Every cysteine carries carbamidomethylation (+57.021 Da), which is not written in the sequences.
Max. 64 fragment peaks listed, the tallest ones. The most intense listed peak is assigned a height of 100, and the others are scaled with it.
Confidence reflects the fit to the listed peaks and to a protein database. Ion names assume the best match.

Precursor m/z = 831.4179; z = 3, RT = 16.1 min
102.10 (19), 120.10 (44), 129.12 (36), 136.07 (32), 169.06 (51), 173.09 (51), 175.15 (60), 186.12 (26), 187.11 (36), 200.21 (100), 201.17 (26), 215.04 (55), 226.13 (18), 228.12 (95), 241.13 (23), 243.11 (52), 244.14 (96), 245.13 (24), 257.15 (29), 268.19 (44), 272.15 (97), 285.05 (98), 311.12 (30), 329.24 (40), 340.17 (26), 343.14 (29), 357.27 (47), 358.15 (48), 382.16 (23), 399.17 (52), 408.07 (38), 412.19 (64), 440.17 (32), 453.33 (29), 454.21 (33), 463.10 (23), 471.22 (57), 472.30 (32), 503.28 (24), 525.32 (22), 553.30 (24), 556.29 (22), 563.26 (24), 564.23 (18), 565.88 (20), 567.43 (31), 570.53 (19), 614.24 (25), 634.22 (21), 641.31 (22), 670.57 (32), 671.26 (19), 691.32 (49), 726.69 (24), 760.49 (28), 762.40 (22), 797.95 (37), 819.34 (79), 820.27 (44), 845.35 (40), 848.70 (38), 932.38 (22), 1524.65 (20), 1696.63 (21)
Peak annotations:
ion	m/z
imm Y	136.07
y1	175.15
a2	187.11
b2	215.04
a3	244.14
b3	272.15
b4	343.14
b5-NH3	440.17
b6-NH3	553.30
y4	563.26
y14 3+	565.88
y10 2+	670.57
y5	691.32
y11 2+	726.69
y12 2+	762.40
y13 2+	797.95
y6	819.34
y6 13C	820.27
y14 2+	848.70
y7	932.38
Top candidate: VDGANINITAAIYDEIQQEMKR (confidence 99%)
Mods: none; Calculated mass: 2491.2377 Da; Precursor mass error: -2.3 ppm; Share of listed intensity explained: 35%; Bond coverage: 13 of 21; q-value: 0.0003

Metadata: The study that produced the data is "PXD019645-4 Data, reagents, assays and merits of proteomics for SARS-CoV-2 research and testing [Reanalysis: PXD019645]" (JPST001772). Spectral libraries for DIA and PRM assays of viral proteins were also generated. enzyme=trypsin. For these measurements the instrument was Orbitrap Fusion Lumos. Fragment m/z values are accurate only to about 0.5.